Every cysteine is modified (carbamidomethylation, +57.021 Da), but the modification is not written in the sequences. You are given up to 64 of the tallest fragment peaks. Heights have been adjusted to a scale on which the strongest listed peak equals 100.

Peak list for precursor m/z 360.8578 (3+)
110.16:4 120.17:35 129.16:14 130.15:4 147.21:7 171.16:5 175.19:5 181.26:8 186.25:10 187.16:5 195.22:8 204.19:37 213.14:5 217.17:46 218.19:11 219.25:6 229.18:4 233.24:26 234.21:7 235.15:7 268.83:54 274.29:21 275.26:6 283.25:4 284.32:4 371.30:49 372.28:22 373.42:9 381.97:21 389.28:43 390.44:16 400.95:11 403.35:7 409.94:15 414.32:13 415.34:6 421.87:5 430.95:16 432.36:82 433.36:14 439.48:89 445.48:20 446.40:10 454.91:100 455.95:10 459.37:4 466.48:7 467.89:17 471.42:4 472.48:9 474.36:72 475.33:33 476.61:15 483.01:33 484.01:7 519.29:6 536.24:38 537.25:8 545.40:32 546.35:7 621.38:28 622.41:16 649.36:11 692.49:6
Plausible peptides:
1. HNHFLLN[+0.9840]GK: almost certain
Modified residues: deamidation on N7; Formula: C49H73N15O13; Monoisotopic mass: 1079.5512 Da; Precursor mass error: +0.3 ppm; Bond coverage: 7 of 8; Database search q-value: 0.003; From protein: Small ribosomal subunit protein uS4A (rpsD1, Q6MJ35); Residues: 122-130; Species: Bdellovibrio bacteriovorus; Precursor neutral mass: 1079.552 Da; Order not fixed by the main ion series: N2-H3
Identified fragments:
110.16 4 ?
120.17 35 imm. F
129.16 14 y1-H2O
130.15 4 ?
147.21 7 y1
171.16 5 ?
175.19 5 ?
181.26 8 ?
186.25 10 y2-H2O or b3-H2O++
187.16 5 ?
195.22 8 b3++
204.19 37 y2
213.14 5 ?
217.17 46 ?
218.19 11 ?
219.25 6 ?
229.18 4 ?
233.24 26 ?
234.21 7 ?
235.15 7 b2-NH3
268.83 54 b4++
274.29 21 ?
275.26 6 ?
283.25 4 ?
284.32 4 ?
371.30 49 ?
372.28 22 ?
373.42 9 ?
381.97 21 b6++
389.28 43 b3
390.44 16 b3 M+1
400.95 11 ?
403.35 7 ?
409.94 15 ?
414.32 13 ?
415.34 6 ?
421.87 5 ?
430.95 16 ?
432.36 82 y4
433.36 14 y4 M+1
439.48 89 b7++
445.48 20 ?
446.40 10 ?
454.91 100 ?
455.95 10 ?
459.37 4 ?
466.48 7 ?
467.89 17 b8++
471.42 4 ?
472.48 9 y8++
474.36 72 ?
475.33 33 ?
476.61 15 ?
483.01 33 ?
484.01 7 ?
519.29 6 b4-NH3
536.24 38 b4
537.25 8 b4 M+1
545.40 32 y5
546.35 7 y5 M+1
621.38 28 ?
622.41 16 ?
649.36 11 b5
692.49 6 y6

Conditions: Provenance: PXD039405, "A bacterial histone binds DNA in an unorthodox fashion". Conditions of this sample: organism: Bdellovibrio bacteriovorus; material: cells; extract: sucrose gradient top fraction (soluble cytosolic proteins); method: LTQ Orbitrap Velos, CID, 120 min stepped gradient. Digest: trypsin. These are CID spectra. Low-resolution MS/MS; allow 0.5 m/z on fragment masses.